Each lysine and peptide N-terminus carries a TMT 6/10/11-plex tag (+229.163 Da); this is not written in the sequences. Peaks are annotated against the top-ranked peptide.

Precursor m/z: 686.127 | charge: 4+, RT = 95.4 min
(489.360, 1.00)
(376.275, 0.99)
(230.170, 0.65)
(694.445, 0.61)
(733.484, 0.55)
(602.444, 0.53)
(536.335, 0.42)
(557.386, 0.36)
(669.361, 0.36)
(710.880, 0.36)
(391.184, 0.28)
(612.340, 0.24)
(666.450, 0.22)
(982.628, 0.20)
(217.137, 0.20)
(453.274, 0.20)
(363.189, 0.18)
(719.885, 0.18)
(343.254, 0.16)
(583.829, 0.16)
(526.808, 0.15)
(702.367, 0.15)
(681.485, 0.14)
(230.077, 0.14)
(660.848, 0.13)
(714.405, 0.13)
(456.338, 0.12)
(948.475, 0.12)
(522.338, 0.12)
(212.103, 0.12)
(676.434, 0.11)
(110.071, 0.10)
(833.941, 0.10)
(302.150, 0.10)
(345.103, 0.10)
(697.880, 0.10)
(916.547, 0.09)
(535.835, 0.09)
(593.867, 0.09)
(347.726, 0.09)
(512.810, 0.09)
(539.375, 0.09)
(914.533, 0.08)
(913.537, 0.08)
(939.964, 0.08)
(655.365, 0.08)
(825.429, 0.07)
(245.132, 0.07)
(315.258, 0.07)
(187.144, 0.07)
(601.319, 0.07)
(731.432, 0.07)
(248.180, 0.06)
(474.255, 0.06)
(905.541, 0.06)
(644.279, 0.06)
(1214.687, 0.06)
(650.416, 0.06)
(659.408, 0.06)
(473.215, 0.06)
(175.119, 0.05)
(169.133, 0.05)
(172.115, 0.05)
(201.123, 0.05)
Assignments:
376.275	y1 +K
489.360	y2 +I
602.444	y3 +L
733.484	y4 +M
343.254	b1 +I
456.338	b2 +I
557.386	b3 +T
694.445	b4 +H
347.726	b4++
905.541	b6 +PN
453.274	b6++
526.808	b7++ +F
583.829	b8++ +N
612.340	b9++ +G
669.361	b10++ +N
719.885	b11++ +T
833.941	b13++ +LD
948.475	b15++ +ND
539.375	b3-H2O
676.434	b4-H2O
660.848	b10-NH3++
710.880	b11-H2O++
825.429	b13-NH3++
939.964	b15-NH3++
315.258	a1
666.450	a4
212.103	int PN
217.137	int IM-CO
230.077	int DN
245.132	int IM
345.103	int DND
473.215	int PNFN
644.279	int PNFNGN
110.071	imm H
230.170	whole tag
Leading candidate: IITHPNFNGNTLDNDIMLIK (prob. 0.99)
Modified residues: only the fixed ones | Elemental formula: C117[13C]8H203N29[15N]2O35S | Theoretical neutral mass: 2740.4988 Da | Bond coverage: 16 of 19 | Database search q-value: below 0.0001 | Protein: Trypsin (P00761) | Residues: 78-97 | Protein's organism: Sus scrofa

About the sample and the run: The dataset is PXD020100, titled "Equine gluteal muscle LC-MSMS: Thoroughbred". The sample derives from Equus caballus. Recorded for this sample: strain: Thoroughbred; material: gluteus medius muscle; mixed groups: 5 RER-susceptible and 5 control horses in one TMT11 multiplex. Cleavage enzyme: trypsin. The spectra were recorded on Q Exactive HF.